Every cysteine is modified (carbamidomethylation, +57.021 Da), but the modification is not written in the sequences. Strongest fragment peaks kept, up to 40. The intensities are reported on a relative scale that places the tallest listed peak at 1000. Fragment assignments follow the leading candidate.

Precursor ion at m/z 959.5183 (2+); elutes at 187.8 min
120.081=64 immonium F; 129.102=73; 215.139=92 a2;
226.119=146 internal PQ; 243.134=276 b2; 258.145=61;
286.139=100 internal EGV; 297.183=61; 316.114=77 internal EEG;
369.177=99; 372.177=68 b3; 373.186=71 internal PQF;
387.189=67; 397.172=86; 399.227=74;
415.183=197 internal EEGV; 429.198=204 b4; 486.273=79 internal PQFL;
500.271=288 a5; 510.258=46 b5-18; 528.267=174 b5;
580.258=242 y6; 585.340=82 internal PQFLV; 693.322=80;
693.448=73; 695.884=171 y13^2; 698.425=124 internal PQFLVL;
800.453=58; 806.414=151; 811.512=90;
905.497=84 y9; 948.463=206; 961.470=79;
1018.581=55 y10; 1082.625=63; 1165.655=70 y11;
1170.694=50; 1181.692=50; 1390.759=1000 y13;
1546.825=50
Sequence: IEEGVPQFLVLISSGKSD - confident
Chemical formula: C86H140N20O29; Calculated monoisotopic mass: 1917.0095 Da; Organism: Homo sapiens; Precursor neutral mass: 1917.022 Da; Order taken from the database: I1-E2, P6-Q7, V10-I12, S13-D18

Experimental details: This one is from Homo sapiens. Method used for fragmentation: HCD.